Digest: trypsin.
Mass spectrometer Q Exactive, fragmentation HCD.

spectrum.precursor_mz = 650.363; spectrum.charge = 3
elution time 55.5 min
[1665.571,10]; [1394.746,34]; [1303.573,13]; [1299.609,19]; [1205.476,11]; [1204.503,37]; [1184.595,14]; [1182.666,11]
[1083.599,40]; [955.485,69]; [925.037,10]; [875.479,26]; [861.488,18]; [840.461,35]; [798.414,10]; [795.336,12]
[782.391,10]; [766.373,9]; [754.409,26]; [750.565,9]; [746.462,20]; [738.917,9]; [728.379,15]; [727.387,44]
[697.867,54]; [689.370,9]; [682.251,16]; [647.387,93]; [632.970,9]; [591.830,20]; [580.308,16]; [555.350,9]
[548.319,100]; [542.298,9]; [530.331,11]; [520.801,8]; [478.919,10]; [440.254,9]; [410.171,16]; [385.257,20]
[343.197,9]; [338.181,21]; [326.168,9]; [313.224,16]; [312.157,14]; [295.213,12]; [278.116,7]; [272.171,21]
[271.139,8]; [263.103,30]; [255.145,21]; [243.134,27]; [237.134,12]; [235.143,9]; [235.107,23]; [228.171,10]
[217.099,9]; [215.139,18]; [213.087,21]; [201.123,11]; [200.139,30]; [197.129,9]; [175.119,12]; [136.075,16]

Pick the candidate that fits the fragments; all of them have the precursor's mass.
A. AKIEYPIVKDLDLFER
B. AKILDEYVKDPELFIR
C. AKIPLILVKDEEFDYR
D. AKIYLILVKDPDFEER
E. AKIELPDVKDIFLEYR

AKIELPDVKDIFLEYR, listed as E.

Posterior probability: 99%
Peaks accounted for: 136.075 -> immonium Y, 175.119 -> y(1), 200.139 -> b(2), 295.213 -> b(3)-H2O, 312.157 -> internal PDV, 313.224 -> b(3), 326.168 -> internal LPD, 338.181 -> y(2), 343.197 -> internal DVK, 542.298 -> y(8)++, 555.350 -> b(5), 580.308 -> y(4), 591.830 -> y(9)++, 697.867 -> y(11)++, 727.387 -> y(5), 754.409 -> y(12)++, 840.461 -> y(6), 875.479 -> y(14)++, 955.485 -> y(7), 1083.599 -> y(8), 1182.666 -> y(9), 1394.746 -> y(11)